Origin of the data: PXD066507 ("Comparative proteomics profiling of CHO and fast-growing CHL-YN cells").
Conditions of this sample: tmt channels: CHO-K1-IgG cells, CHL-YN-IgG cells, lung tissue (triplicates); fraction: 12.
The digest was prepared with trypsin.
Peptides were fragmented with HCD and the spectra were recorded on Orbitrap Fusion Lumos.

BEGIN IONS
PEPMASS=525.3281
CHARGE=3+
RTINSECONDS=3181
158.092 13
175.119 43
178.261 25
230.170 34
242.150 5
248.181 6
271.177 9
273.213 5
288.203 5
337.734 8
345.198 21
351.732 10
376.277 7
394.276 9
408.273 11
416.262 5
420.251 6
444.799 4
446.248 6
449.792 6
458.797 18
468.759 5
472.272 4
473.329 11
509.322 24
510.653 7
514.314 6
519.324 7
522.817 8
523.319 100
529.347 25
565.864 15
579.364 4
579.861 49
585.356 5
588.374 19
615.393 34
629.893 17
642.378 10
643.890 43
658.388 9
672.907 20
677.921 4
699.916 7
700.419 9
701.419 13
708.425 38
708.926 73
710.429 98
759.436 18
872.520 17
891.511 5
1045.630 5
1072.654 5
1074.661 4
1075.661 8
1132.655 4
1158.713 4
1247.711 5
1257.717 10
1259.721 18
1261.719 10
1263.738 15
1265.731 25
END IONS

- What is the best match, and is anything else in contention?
  (tmt)-DK(tmt)LTELQLR
Estimated confidence: very high

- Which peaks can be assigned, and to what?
  y1 at 175.119 | y2 at 288.203 | y3 at 416.262 | y4 at 529.347 | y5 at 658.388 | y6 at 759.436 | y7 at 872.520 | y8(2+) at 615.393 | b1 at 345.198 | b2(2+) at 351.732 | b3(2+) at 408.273 | b4(2+) at 458.797 | b5 at 1045.630 | b5(2+) at 523.319 | b6 at 1158.713 | b6(2+) at 579.861 | b7(2+) at 643.890 | y1-NH3 at 158.092 | y2-NH3 at 271.177 | b4-H2O(2+) at 449.792 | b5-H2O(2+) at 514.314 | precursor-H2O(3+) at 519.324 | LQ internal at 242.150 | intact tag at 230.170

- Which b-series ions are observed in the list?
  b1, b2, b3, b4, b5, b6 and b7.